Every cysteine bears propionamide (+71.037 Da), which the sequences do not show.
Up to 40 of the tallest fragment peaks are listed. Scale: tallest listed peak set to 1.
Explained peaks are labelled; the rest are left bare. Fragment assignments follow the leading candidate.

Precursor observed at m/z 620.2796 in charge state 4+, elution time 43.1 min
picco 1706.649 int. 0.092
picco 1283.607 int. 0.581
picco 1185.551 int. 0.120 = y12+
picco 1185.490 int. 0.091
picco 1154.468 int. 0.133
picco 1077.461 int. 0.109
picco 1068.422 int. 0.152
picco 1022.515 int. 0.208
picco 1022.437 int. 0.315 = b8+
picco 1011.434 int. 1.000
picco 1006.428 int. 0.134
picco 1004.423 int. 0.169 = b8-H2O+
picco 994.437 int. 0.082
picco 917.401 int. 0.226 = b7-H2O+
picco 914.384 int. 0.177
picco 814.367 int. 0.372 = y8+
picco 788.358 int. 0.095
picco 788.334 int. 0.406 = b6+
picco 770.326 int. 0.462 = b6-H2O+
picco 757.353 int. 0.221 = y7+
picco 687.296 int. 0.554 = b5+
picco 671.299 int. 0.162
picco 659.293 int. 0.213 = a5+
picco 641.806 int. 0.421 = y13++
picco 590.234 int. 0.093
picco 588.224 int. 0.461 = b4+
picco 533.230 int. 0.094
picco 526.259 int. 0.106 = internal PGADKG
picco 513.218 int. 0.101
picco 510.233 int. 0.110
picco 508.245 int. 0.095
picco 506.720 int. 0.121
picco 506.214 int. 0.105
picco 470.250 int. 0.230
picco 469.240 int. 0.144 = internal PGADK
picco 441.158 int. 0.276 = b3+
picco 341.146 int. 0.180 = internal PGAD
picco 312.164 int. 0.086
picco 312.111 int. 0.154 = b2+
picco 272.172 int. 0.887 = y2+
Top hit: CHEFVTFSCPGADKGPASDDPR
Estimated confidence: secure
Precursor error: +6.2 ppm
Bonds covered: 11 of 21
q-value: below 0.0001
Order not fixed by the main ion series: C1-H2, F7-S8, G11-K14, P16-D20, P21-R22

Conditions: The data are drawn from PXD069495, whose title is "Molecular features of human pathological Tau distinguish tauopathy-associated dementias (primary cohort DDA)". The sample material stems from Homo sapiens. Sample conditions: material: cerebral cortex; clinical group: Alzheimer disease; extract: sarkosyl-insoluble fraction. Proteolysis: trypsin. The peptides were measured on timsTOF Pro.